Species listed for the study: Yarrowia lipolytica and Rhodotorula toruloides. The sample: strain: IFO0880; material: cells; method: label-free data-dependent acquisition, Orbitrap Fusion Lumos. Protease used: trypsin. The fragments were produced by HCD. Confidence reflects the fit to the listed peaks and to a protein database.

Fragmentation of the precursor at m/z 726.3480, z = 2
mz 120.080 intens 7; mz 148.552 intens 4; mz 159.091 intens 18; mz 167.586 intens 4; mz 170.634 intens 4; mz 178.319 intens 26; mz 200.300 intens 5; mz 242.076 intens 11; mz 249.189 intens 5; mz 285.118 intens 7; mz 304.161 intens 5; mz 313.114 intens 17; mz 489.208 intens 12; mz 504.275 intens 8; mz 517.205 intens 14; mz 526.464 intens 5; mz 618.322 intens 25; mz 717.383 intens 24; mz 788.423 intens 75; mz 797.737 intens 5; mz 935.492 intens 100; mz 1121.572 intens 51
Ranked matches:
#1 GDSAWFAVNSLER (prob. 99%)
Formula: C64H94N18O21; Calculated monoisotopic mass: 1450.6841 Da; Precursor error: -1.8 ppm; Share of listed intensity explained: 85%; Bonds covered: 7 of 12; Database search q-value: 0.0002; Neutral mass: 1450.681 Da
Fragment annotation: 120.080: immonium F, 159.091: immonium W, 242.076: b3-H2O, 304.161: y2, 313.114: b4-H2O, 489.208: a5, 504.275: y4, 517.205: b5, 618.322: y5, 717.383: y6, 788.423: y7, 935.492: y8, 1121.572: y9